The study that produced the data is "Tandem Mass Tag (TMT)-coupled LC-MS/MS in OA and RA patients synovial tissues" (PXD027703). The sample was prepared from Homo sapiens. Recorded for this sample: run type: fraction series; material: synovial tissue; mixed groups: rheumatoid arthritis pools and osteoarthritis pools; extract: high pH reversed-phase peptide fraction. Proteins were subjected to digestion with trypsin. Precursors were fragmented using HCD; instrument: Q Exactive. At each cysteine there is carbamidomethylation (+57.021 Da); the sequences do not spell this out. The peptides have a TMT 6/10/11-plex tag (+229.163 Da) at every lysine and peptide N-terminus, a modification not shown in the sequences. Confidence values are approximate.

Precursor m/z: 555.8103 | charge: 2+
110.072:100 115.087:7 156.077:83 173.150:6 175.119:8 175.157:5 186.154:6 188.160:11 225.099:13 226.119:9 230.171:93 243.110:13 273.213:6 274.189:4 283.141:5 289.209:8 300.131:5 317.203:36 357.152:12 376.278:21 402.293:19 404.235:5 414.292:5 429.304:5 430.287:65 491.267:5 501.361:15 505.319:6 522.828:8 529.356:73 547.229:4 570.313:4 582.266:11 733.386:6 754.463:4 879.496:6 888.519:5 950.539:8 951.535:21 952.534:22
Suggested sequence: SIVPQGGSH 99%
Mods: only the fixed ones | Molecular formula: C45[13C]4H80N13[15N]O15 | Calculated mass: 1109.6032 Da | Precursor error: +2.6 ppm | Matched intensity: 76% | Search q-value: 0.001 | Cleavage: one end was not made by the enzyme | Residues the ladder does not order: P4-Q5
Fragment ions:
ion	m/z
H immonium	110.072
y1	156.077
y2-18	225.099
internal PQ	226.119
intact tag	230.171
y2	243.110
internal PQG	283.141
a1	289.209
y3	300.131
b1	317.203
y4	357.152
a2	402.293
b2	430.287
a3	501.361
b3	529.356
y6	582.266
b5	754.463